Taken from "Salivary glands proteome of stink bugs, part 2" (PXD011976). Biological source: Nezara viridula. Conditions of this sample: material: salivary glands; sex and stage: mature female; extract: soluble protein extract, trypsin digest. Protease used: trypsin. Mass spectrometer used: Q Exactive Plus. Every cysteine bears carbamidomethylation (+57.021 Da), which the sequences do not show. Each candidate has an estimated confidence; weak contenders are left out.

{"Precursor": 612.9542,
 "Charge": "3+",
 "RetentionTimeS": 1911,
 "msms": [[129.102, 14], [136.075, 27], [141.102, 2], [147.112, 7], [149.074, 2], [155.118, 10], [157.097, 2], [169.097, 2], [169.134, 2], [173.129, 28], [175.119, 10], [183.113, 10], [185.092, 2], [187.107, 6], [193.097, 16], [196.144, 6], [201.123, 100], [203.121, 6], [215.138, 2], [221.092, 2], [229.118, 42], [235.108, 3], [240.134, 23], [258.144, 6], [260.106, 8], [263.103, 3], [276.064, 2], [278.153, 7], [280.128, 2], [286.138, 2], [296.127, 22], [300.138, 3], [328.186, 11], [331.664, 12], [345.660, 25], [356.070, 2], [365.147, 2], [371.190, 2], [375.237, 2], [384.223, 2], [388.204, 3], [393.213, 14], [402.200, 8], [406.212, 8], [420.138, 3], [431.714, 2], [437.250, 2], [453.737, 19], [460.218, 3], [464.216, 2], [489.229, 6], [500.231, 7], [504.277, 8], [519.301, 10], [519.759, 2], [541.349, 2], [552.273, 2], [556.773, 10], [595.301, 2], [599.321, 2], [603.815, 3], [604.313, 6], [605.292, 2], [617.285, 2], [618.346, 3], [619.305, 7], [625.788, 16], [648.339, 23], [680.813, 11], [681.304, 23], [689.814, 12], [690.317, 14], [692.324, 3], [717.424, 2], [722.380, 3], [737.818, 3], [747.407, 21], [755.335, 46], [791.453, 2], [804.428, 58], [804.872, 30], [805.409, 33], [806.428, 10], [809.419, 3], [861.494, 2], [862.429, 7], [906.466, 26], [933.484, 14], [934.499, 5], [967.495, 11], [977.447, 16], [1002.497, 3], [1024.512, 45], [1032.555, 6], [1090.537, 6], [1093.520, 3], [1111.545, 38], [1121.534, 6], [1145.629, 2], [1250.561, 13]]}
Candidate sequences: {"DLVMQCLDDKDESIR": "firm"}
Chemical formula: C74H125N21O29S2
Precursor mass error: +0.8 ppm
Explained intensity: 37%
Backbone bonds with an ion: 12 of 14
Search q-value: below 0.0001
Protein: AP-3 complex subunit delta (NEZAVI_LOCUS6057, A0A9P0H5K7)
Position in protein: 343-357
Taxon: Nezara viridula
Order taken from the database: D1-L2, S13-I14
Annotation:
ion	m/z
y1	175.119
a2	201.123
b2	229.118
b3	328.186
y3	375.237
internal MQC	420.138
y7²⁺	431.714
y8²⁺	489.229
y4	504.277
y10-NH3²⁺	617.285
y5	619.305
y10²⁺	625.788
y11-H2O²⁺	680.813
y11-NH3²⁺	681.304
y11²⁺	689.814
y11²⁺ isotope	690.317
y6	747.407
y12²⁺	755.335
y13²⁺	804.872
y7	862.429
y8	977.447
y9	1090.537
y10	1250.561
Apparently also in the isolation window: LSGYGVELQMK [z=2] - y1 147.112, b3 258.144, y2 278.153, y3 406.212, y5 648.339, y7 804.428, y8 967.495, y9 1024.512, y10 1111.545